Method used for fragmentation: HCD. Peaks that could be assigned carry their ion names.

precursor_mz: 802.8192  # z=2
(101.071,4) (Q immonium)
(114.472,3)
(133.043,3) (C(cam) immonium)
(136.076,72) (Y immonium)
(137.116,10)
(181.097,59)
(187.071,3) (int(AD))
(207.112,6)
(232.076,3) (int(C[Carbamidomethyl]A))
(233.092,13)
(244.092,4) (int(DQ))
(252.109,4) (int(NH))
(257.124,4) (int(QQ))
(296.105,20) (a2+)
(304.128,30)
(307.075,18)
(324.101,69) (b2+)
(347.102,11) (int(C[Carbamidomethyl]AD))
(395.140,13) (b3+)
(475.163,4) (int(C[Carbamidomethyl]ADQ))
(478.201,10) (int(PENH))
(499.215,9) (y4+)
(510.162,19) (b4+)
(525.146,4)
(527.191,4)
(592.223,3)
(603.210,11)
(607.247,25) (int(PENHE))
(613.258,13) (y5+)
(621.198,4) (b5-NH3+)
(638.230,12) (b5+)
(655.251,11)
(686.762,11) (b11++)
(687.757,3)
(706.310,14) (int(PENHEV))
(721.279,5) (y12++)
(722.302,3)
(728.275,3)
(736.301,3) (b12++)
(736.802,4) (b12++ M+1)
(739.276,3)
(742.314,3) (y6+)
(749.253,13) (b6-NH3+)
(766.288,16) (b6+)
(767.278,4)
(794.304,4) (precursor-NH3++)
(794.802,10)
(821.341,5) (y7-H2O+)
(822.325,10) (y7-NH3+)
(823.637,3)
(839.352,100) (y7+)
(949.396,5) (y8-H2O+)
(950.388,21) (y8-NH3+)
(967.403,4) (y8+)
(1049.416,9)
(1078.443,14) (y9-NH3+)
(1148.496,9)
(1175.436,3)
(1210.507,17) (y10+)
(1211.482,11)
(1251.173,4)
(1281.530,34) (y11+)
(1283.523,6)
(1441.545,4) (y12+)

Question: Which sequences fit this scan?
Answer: YC[Carbamidomethyl]ADQQPENHEVD (99%)